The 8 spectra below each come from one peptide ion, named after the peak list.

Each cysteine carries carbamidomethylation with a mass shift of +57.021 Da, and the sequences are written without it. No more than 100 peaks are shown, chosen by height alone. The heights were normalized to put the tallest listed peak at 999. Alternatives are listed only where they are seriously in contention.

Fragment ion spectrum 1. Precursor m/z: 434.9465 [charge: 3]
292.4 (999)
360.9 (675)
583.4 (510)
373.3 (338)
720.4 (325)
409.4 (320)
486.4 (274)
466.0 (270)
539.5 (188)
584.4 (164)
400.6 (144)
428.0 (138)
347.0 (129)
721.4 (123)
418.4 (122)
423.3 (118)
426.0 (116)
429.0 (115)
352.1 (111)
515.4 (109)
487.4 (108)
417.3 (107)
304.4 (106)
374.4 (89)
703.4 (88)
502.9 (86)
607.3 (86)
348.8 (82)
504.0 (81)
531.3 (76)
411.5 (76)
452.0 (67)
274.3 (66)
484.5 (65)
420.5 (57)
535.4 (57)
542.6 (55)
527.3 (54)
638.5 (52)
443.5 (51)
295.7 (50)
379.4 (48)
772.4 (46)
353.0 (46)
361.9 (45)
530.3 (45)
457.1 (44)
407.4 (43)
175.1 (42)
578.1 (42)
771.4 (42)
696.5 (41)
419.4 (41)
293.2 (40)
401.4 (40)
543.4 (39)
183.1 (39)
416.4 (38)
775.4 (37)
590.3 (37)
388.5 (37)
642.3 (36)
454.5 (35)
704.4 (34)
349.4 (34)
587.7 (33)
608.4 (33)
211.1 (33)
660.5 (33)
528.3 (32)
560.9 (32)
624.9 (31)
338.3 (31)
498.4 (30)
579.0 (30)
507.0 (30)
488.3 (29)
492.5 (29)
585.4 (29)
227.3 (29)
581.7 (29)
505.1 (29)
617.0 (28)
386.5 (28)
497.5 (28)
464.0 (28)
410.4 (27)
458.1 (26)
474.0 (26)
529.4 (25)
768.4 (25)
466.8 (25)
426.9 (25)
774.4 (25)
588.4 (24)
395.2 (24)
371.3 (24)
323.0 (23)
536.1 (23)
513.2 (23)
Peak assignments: 175.1 is y1 +R | 274.3 is y2 +V | 373.3 is y3 +V | 486.4 is y4 +L | 583.4 is y5 +P | 292.4 is y5^2 | 696.5 is y6 +L | 348.8 is y6^2 | 607.3 is b5 | 304.4 is b5^2 | 720.4 is b6 +L | 360.9 is b6^2 | 409.4 is b7^2 +P | 466.0 is b8^2 +L | 515.4 is b9^2 +V | 374.4 is y3 13C | 487.4 is y4 13C | 584.4 is y5 13C | 608.4 is b5 13C | 721.4 is b6 13C
Best candidate: KLHLDLPLVVR (confidence 0.99)
Mods: none
Formula: C61H107N17O14
Bond coverage: 6 of 10
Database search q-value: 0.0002
Order not shown by the fragments: K1-D5

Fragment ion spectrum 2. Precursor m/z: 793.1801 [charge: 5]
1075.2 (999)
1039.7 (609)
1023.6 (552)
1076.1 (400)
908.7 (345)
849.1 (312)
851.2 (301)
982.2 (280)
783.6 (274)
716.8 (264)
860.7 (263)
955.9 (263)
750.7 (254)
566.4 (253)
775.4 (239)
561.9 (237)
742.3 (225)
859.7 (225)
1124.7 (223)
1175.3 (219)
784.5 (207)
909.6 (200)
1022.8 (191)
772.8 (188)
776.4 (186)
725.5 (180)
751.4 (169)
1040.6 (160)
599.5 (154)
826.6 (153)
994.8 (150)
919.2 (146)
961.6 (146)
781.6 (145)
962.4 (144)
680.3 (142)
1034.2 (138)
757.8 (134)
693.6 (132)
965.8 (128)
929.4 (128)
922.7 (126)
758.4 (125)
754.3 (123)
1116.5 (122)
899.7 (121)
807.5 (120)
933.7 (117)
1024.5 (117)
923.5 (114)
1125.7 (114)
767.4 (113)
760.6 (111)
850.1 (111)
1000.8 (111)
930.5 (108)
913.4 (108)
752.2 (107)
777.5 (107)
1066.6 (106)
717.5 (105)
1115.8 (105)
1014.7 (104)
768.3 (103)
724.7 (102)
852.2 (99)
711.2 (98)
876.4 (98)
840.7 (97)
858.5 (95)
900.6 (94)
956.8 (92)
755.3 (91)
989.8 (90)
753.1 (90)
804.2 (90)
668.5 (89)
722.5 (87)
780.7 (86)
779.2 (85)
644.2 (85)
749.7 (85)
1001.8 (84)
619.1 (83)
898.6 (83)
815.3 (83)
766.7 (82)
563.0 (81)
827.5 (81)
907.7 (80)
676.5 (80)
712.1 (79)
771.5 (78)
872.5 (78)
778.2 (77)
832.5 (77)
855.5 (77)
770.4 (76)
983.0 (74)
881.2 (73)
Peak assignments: 851.2 is y15^2 | 908.7 is y16^2 +D | 1039.7 is y18^2 +DF | 1075.2 is y19^2 +A | 1124.7 is y20^2 +V | 1175.3 is y21^2 +T | 832.5 is b8
Best candidate: FQNAEAGNKPDNVDITVADFDGVLYHISNPNDEKSK (confidence 0.90)
Mods: none
Formula: C172H261N47O61
Bond coverage: 7 of 35
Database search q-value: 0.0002
Order not shown by the fragments: F1-N8, K9-I15, D19-F20, G22-K36

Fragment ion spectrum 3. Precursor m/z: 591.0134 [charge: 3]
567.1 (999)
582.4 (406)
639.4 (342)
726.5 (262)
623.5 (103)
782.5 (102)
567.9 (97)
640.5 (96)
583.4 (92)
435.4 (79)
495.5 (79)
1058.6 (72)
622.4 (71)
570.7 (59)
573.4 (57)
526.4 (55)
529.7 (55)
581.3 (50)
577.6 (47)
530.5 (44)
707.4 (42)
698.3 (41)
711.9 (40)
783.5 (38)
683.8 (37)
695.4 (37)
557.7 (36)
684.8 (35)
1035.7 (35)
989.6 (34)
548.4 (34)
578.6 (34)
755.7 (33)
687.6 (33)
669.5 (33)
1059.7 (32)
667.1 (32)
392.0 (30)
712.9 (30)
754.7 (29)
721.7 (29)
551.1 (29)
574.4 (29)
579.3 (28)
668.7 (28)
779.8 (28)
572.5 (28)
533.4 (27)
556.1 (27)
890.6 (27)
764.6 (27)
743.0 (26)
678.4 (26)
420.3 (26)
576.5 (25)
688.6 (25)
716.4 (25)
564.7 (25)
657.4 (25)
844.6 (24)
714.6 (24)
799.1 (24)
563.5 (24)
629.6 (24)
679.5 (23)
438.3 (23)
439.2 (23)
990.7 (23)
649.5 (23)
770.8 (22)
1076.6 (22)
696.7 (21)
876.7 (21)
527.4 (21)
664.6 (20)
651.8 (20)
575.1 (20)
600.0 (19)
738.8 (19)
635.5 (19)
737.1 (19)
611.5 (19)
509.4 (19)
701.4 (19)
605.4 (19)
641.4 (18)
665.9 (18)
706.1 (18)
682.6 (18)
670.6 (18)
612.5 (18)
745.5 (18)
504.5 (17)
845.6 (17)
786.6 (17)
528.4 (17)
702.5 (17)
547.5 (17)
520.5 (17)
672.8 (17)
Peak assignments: 435.4 is y3 +FIR | 582.4 is y4 +F | 695.4 is y5 +I | 782.5 is y6 +S | 1035.7 is y9 +PGV | 567.1 is y10^2 +P | 623.5 is y11^2 +I | 526.4 is b5 | 639.4 is b6 +I | 890.6 is b9 +PPG | 989.6 is b10 +V | 1076.6 is b11 +S | 622.4 is b6-17 | 527.4 is b5 13C | 583.4 is y4 13C | 640.5 is b6 13C | 783.5 is y6 13C | 990.7 is b10 13C
Best candidate: VNALQIPPGVSIFFIR (confidence 0.99)
Mods: none
Formula: C85H135N21O20
Bond coverage: 8 of 15
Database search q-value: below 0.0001
Order not shown by the fragments: V1-Q5, P8-G9, F14-R16

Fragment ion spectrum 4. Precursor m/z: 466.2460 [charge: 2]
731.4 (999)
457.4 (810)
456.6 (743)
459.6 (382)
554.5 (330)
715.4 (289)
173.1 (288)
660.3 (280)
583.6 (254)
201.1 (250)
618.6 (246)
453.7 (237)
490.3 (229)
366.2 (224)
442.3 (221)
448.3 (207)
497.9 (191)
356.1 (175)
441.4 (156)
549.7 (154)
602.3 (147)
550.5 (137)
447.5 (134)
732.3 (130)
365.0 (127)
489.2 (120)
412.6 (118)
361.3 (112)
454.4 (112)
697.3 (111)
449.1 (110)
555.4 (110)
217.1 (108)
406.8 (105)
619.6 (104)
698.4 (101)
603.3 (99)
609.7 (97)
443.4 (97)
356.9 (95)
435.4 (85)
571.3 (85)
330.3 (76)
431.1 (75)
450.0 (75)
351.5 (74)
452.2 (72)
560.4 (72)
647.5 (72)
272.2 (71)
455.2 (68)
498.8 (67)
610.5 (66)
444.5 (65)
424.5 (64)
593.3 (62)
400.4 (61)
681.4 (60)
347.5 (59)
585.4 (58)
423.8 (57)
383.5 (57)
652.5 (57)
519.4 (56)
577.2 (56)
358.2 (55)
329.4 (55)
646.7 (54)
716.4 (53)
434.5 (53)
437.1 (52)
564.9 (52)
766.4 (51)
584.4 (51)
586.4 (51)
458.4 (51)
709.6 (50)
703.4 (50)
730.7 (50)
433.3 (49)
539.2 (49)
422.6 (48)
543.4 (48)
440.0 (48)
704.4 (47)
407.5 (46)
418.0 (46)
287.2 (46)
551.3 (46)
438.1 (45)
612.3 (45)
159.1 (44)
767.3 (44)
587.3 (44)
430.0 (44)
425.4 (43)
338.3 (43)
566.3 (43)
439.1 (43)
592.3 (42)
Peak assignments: 361.3 is y3 +GER | 490.3 is y4 +E | 603.3 is y5 +L | 660.3 is y6 +G | 731.4 is y7 +A | 366.2 is y7^2 | 201.1 is b2 +SI | 272.2 is b3 +A | 442.3 is b5 +GL | 571.3 is b6 +E | 173.1 is a2 | 457.4 is p-18^2 | 732.3 is y7 13C
Best candidate: SIAGLEGER (confidence 0.99)
Mods: none
Formula: C38H66N12O15
Bond coverage: 5 of 8
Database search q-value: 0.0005
Order not shown by the fragments: S1-I2, G7-R9

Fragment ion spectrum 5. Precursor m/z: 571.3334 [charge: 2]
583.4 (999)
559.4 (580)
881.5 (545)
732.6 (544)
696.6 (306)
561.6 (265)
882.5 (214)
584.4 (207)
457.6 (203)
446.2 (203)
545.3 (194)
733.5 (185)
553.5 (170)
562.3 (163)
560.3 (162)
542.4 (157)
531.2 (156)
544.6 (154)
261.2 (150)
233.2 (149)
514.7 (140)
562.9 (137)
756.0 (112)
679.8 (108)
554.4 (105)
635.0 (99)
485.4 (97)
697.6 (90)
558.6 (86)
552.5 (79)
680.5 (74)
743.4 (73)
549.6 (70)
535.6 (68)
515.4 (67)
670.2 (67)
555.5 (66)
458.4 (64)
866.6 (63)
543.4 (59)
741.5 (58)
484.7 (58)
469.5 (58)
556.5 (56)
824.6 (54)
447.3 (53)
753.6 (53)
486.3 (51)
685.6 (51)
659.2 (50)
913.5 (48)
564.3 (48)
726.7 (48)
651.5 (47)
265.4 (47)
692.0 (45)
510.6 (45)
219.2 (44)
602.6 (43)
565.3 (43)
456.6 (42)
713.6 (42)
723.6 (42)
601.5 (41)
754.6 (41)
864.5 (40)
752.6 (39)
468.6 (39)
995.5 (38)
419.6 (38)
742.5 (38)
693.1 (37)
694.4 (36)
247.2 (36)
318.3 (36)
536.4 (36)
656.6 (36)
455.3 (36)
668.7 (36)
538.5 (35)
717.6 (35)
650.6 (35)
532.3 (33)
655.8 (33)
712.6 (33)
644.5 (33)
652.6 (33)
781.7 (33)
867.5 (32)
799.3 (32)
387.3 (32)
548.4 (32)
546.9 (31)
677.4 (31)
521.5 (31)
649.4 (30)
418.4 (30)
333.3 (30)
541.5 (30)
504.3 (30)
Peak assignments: 486.3 is y4 | 583.4 is y5 +P | 696.6 is y6 +I | 824.6 is y7 +Q | 881.5 is y8 +G | 261.2 is b2 +IF | 446.2 is b4 +GQ | 559.4 is b5 +I | 753.6 is b7 +PP | 866.6 is b8 +I | 995.5 is b9 +E | 864.5 is y8-17 | 542.4 is b5-17 | 233.2 is a2 | 418.4 is a4 | 562.3 is p-18^2 | 447.3 is b4 13C | 543.4 is b5-17 13C | 560.3 is b5 13C | 584.4 is y5 13C | 697.6 is y6 13C | 867.5 is b8 13C | 882.5 is y8 13C
Best candidate: IFGQIPPIEK (confidence 0.99)
Mods: none
Formula: C55H88N12O14
Bond coverage: 8 of 9
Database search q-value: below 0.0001
Order not shown by the fragments: I1-F2

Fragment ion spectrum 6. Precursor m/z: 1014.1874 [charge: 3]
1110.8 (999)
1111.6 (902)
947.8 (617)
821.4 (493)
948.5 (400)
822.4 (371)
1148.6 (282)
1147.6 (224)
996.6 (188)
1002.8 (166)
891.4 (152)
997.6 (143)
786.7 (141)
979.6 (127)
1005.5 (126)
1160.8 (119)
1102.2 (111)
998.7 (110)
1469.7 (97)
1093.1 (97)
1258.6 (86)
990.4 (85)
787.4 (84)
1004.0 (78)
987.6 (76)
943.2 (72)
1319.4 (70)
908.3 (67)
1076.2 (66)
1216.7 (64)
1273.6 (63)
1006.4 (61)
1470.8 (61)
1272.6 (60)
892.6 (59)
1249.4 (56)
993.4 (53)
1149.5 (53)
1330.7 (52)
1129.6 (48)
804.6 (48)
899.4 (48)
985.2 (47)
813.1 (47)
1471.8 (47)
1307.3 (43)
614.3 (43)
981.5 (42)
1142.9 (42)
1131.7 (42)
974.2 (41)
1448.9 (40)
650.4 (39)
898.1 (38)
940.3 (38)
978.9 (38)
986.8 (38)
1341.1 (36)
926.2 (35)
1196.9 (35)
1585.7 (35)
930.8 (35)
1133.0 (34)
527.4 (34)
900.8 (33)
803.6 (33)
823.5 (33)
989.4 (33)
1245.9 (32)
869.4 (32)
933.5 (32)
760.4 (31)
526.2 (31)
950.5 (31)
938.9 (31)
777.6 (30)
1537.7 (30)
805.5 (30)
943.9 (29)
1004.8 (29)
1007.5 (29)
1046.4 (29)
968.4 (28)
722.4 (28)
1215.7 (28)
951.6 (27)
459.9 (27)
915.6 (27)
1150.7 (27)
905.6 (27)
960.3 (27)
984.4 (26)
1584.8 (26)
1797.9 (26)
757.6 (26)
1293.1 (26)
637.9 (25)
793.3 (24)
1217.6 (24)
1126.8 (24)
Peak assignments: 891.4 is y8 | 1005.5 is y9 +N | 1215.7 is y11 +PI | 1272.6 is y12 +G | 786.7 is y15^2 +PTT | 947.8 is y18^2 +PPQ | 1110.8 is y21^2 +PQT | 526.2 is b5 | 722.4 is b7 +PV | 821.4 is b8 +V | 1147.6 is b11 +PQT | 1469.7 is b14 +PPQ | 1129.6 is b11-18 | 1258.6 is y24^2 or b25-18^2 | 892.6 is y8 13C | 1006.4 is y9 13C | 1470.8 is b14 13C
Best candidate: TPQQAPVVPQTPPQPTTGPINPSAEQMTK (confidence 0.90)
Mods: none
Formula: C132H214N36O44S
Bond coverage: 9 of 28
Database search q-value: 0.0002
Order not shown by the fragments: T1-A5, P6-V7, P9-T11, P12-Q14, P15-T17, P19-I20, P22-K29

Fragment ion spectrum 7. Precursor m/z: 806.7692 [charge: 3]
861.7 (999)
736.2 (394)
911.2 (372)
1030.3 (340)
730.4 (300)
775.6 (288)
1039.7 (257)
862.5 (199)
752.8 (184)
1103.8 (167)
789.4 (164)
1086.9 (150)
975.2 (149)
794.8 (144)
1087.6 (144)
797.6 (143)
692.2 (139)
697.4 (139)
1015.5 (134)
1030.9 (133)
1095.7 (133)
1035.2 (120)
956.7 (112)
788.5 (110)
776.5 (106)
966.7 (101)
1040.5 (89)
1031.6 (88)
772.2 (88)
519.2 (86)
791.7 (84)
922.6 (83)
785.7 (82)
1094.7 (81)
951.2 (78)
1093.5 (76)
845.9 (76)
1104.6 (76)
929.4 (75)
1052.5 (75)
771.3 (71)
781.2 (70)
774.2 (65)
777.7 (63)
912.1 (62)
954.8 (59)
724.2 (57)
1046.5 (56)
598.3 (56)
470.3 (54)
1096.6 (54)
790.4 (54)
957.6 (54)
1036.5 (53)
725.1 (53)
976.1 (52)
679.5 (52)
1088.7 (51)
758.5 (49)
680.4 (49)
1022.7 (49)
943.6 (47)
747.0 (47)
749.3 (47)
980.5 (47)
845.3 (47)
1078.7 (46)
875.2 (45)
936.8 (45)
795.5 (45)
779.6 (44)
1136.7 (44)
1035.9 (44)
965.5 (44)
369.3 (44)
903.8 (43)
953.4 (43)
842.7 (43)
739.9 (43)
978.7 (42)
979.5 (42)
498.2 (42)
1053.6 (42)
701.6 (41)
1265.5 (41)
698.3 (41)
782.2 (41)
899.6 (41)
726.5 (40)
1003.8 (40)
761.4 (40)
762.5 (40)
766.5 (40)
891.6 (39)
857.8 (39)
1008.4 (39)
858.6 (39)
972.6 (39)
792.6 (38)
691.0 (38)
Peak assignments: 692.2 is y11^2 | 861.7 is y14^2 +PEL | 911.2 is y15^2 +V | 975.2 is y16^2 +Q | 1039.7 is y17^2 +E | 1103.8 is y18^2 +Q | 736.2 is y18^3 | 470.3 is b4 | 598.3 is b5 +Q | 697.4 is b6 +V | 1036.5 is b9 +PEL | 1094.7 is y18-18^2 | 698.3 is b6 13C
Best candidate: VIQEQVPELPEDLKFFVYPK (confidence 0.99)
Mods: none
Formula: C116H176N24O32
Bond coverage: 6 of 19
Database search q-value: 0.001
Order not shown by the fragments: V1-I2, P7-L9, P10-K20

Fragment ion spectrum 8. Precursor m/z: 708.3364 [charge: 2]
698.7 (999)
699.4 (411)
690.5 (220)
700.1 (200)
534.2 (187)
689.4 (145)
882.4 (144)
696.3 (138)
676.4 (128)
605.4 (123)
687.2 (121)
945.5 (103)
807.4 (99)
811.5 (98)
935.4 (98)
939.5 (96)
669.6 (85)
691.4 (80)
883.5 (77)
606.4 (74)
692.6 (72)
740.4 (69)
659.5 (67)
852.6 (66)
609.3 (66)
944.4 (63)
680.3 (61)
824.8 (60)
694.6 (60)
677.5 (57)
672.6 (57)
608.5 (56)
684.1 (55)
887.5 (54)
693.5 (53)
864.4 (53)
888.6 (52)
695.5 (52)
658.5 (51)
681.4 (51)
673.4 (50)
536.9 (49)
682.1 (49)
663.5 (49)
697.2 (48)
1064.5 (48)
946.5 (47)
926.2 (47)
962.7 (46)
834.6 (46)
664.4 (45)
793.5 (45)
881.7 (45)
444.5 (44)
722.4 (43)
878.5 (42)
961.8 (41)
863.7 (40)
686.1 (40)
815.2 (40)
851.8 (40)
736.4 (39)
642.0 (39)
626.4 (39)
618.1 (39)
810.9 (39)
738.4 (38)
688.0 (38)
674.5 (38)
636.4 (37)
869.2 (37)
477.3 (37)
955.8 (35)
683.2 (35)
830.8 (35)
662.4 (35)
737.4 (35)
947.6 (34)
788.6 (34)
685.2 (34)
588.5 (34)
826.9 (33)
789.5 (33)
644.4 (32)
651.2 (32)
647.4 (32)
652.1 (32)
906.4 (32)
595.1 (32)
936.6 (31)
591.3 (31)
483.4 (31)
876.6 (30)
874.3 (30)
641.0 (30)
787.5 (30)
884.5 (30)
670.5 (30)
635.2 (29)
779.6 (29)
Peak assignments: 477.3 is y5 | 534.2 is y6 +G | 605.4 is y7 +A | 676.4 is y8 +A | 807.4 is y9 +M | 878.5 is y10 +A | 935.4 is y11 +G | 609.3 is b6 | 740.4 is b7 +M | 811.5 is b8 +A | 882.4 is b9 +A | 939.5 is b10 +G | 591.3 is b6-18 | 864.4 is b9-18 | 699.4 is p-18^2 | 677.5 is y8 13C | 883.5 is b9 13C
Best candidate: GFFEGAMAAGTAGTK (confidence 0.99)
Mods: none
Formula: C62H94N16O20S
Bond coverage: 7 of 14
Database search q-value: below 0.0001
Order not shown by the fragments: G1-E4, T11-K15

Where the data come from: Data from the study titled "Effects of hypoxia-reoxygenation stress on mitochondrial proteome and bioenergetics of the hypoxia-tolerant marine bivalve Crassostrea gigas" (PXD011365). This one is from Magallana gigas. The protein sample was treated with trypsin for digestion. MS2 resolution: low (0.5 m/z tolerance).